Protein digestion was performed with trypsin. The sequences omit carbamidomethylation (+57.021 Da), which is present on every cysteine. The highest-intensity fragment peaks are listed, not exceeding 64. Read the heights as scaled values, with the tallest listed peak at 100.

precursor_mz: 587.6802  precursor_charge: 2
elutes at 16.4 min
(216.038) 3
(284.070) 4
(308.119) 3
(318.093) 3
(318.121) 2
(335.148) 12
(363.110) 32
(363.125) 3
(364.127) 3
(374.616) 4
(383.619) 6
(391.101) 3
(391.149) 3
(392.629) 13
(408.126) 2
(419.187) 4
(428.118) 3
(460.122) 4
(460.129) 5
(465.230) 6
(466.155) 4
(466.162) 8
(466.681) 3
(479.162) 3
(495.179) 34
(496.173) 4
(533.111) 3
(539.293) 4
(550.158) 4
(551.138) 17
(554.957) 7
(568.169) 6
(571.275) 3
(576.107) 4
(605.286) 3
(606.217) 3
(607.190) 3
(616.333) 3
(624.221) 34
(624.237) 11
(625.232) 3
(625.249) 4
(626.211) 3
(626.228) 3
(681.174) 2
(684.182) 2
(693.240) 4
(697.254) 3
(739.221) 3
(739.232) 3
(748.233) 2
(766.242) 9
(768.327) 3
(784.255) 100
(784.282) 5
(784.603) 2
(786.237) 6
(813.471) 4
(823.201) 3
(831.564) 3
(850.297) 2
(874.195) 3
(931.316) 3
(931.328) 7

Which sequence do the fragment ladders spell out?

Charge 2+ and m/z 587.6802 put the neutral mass of the precursor at 1173.346 Da.

Take water plus a proton (19.018) as the start and read the y series from the C-terminus:
y2 335.148: +316.130 = a mass that would fit C(+57.02) + R
y3 495.179: +160.031 = C(+57.02)
y4 624.221: +129.042 = E
y5 784.255: +160.034 = C(+57.02)
y6 931.316: +147.061 = F
Spacing between the final y ion and MH+: 243.04 = Y(+79.97)

In the b series, reading runs from the N-terminus and begins at a proton (1.007):
b? 391.101: +390.094 = a gap (residues unknown)
b? 551.138: +160.037 = C(+57.02)

Combined: Y(ph)FCEC<gap 316.130>. These steps give only the mass of each gap.

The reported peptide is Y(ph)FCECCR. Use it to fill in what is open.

316.130 Da is C(cam)R, whose residues add up to 316.132.
Its calculated mass is 1173.344 Da, and the precursor gives 1173.346.

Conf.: 0.99
Fragment annotation: 216.04: a1, 318.12: y2-NH3, 335.15: y2, 363.11: a2, 383.62: y5-H2O++, 391.10: b2, 392.63: y5++, 466.16: y6++, 495.18: y3, 551.14: b3, 606.22: y4-H2O, 607.19: y4-NH3, 624.22: y4, 766.24: y5-H2O, 784.26: y5, 931.32: y6